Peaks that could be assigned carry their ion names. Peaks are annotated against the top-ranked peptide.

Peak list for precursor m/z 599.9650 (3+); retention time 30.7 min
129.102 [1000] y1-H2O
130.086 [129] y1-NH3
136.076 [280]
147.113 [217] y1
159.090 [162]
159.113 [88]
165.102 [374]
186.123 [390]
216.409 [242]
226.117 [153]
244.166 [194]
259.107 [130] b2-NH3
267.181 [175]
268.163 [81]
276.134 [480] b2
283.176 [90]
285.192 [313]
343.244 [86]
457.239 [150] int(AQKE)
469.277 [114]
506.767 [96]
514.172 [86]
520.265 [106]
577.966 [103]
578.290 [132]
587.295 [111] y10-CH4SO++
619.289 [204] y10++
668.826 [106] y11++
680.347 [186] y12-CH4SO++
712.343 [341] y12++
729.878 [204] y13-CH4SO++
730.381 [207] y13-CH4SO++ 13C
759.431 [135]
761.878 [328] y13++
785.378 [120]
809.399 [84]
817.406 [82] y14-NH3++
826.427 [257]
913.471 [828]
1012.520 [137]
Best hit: FQVSVTM[Oxidation]DDAQKERK, probability 0.90
Calculated monoisotopic mass: 1796.8727 Da; Error: +0.3 ppm; Share of listed intensity explained: 45%; Bonds covered: 5 of 14

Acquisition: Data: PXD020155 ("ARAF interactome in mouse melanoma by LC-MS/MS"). Organism: Mus musculus. Sample details: strain: NRAS-mutated mouse melanoma cells; material: cultured melanoma cells; medium: HAM F-12 with 10% fetal bovine serum; extract: anti-ARAF immunoprecipitation, on-bead tryptic digest. The peptides result from digestion with trypsin. The measurements used Q Exactive HF-X as the mass spectrometer and HCD for fragmentation.